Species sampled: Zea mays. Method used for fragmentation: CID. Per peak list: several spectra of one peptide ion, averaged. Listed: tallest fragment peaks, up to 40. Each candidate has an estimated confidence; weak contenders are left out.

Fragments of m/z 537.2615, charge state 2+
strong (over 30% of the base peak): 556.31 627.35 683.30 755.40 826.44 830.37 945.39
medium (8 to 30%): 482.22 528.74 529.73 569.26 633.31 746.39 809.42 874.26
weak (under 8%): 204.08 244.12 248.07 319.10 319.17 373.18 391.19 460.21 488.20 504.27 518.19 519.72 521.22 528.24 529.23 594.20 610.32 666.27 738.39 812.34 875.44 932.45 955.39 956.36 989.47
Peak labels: 556.31 = y5, 627.35 = y6 +A, 755.40 = y7 +Q, 826.44 = y8 +A, 248.07 = b2 +SC[+57.0215], 319.10 = b3 +A, 518.19 = b5 +QA, 610.32 = y6-NH3, 738.39 = y7-NH3, 809.42 = y8-NH3, 528.24 = precursor-H2O(2+), 528.74 = precursor-NH3(2+)
Leading candidate: SC[+57.0215]AQAPGVQR [fairly high, 90%]
Mods: carbamidomethylation on C2; Molecular formula: C42H72N16O15S; Theoretical neutral mass: 1072.5084 Da